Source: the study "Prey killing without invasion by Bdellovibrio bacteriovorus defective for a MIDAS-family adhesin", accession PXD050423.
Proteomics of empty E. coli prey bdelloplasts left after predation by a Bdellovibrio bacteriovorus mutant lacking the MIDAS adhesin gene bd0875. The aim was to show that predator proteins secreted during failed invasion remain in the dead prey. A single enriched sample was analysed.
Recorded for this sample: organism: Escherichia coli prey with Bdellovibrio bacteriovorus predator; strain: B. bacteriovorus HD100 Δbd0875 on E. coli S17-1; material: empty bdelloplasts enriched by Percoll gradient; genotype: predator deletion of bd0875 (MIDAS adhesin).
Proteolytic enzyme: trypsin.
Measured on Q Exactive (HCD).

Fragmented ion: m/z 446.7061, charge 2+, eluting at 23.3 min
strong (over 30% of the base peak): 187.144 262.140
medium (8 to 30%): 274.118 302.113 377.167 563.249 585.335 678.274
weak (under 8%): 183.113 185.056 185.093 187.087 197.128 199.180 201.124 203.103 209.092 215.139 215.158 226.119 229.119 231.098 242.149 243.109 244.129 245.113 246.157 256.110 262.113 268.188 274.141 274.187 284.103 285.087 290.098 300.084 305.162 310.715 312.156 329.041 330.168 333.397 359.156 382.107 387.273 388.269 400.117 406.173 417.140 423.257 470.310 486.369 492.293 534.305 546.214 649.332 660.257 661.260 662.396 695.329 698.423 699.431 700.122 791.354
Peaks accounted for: 262.140 -> y2; 377.167 -> y3; 563.249 -> y4; 678.274 -> y5; 791.354 -> y6; 215.139 -> b2; 330.168 -> b3; 244.129 -> y2-H2O; 245.113 -> y2-NH3; 359.156 -> y3-H2O; 546.214 -> y4-NH3; 660.257 -> y5-H2O; 197.128 -> b2-H2O; 312.156 -> b3-H2O; 187.144 -> a2; 201.124 -> int LD-CO; 229.119 -> int LD; 274.118 -> int DW-CO; 302.113 -> int DW; 417.140 -> int DWD
Candidate: TLDWDDK [firm]
Modifications: none
Formula: C39H57N9O15
Calculated monoisotopic mass: 891.3974 Da
Cleavages seen: 5 of 6